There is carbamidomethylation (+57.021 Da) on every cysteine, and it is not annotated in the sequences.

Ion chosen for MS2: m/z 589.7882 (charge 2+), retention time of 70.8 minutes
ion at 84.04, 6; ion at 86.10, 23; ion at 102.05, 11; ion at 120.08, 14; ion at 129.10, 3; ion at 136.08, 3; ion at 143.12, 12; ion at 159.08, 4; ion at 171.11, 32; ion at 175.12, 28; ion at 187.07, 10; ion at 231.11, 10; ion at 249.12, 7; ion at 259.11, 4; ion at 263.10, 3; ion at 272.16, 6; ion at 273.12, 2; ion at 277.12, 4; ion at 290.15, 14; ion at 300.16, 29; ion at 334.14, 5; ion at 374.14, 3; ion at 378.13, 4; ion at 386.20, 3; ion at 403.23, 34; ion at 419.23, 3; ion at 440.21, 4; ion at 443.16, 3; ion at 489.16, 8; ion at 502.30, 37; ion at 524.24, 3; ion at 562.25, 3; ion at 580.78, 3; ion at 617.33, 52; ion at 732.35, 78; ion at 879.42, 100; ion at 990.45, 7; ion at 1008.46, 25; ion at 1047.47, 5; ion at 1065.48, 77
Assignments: 84.04 -> immonium E-H2O | 86.10 -> immonium L/I | 102.05 -> immonium E | 120.08 -> immonium F | 143.12 -> a2 | 159.08 -> int GE-CO | 171.11 -> b2 | 175.12 -> y1 | 187.07 -> int GE | 249.12 -> int EF-CO | 259.11 -> int EF-H2O | 263.10 -> int FD | 272.16 -> a3 | 273.12 -> y2-NH3 | 277.12 -> int EF | 290.15 -> y2 | 300.16 -> b3 | 334.14 -> int GEF | 378.13 -> int FDD | 386.20 -> y3-NH3 | 403.23 -> y3 | 440.21 -> y7 2+ | 502.30 -> y4 | 524.24 -> y9-H2O 2+ | 562.25 -> b5 | 580.78 -> precursor-H2O 2+ | 617.33 -> y5 | 732.35 -> y6 | 879.42 -> y7 | 990.45 -> y8-H2O | 1008.46 -> y8 | 1047.47 -> y9-H2O | 1065.48 -> y9
Matches:
1) LGEFDDVLDR, high, 99%
Mods: none
Elemental formula: C51H79N13O19
Matched intensity: 95%
Organism: Pisum sativum

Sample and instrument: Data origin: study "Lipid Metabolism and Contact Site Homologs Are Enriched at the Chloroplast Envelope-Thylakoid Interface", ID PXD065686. Species of origin: Lathyrus oleraceus. The sample: material: chloroplast membrane fraction; extract: sucrose gradient membrane fraction, in-gel tryptic digest. Digestion was done with trypsin. Analysis was carried out on Orbitrap Eclipse.